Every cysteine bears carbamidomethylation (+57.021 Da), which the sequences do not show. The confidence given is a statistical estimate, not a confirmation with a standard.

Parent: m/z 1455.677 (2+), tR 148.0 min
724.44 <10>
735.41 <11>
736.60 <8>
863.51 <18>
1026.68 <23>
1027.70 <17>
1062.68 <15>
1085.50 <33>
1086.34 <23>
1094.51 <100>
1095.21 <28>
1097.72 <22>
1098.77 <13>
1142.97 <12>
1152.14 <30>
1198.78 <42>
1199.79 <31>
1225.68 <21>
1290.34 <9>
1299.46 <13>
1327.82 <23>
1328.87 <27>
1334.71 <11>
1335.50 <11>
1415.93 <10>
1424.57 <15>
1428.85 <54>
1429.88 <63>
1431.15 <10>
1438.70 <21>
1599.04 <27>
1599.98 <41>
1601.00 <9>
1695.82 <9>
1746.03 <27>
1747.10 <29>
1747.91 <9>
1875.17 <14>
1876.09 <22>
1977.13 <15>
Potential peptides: {"ENAFFDPNTEM(ox)GLTETAYQFTAGVLK": "90%"}
Theoretical neutral mass: 2909.3429 Da
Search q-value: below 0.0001
Order taken from the database: E1-D6, P7-T9, G12-L13, F20-K26
Ions assigned:
  724.44 b6
  735.41 y7
  863.51 y8
  1026.68 y9
  1027.70 y9 iso1
  1094.51 y20^2+
  1097.72 y10
  1098.77 y10 iso1
  1198.78 y11
  1199.79 y11 iso1
  1327.82 y12
  1428.85 y13
  1599.04 y15
  1695.82 b15-NH3
  1746.03 y16
  1747.10 y16 iso1
  1875.17 y17

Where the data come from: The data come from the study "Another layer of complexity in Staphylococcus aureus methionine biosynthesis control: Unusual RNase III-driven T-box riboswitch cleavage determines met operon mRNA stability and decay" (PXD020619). Taxonomy: Staphylococcus aureus subsp. aureus str. Newman. Glass-bead lysis, TCEP reduction, iodoacetamide alkylation, tryptic in-solution digest, C18 ZipTip desalting; nanoLC (20 cm C18, 180 min acetonitrile gradient) on Orbitrap Elite/Velos Pro, full scan at 60,000 resolution, top-20 CID MS/MS in ion trap. Conditions of this sample: strain: Newman; material: cells; medium: chemically defined medium without methionine; treatment: methionine addition after methionine deprivation; dose: 10 mM methionine; time: 60 min after methionine addition; method: Orbitrap Elite, label-free. The proteins had been digested by trypsin. Peptide fragmentation: CID. Low-resolution MS/MS; allow 0.5 m/z on fragment masses.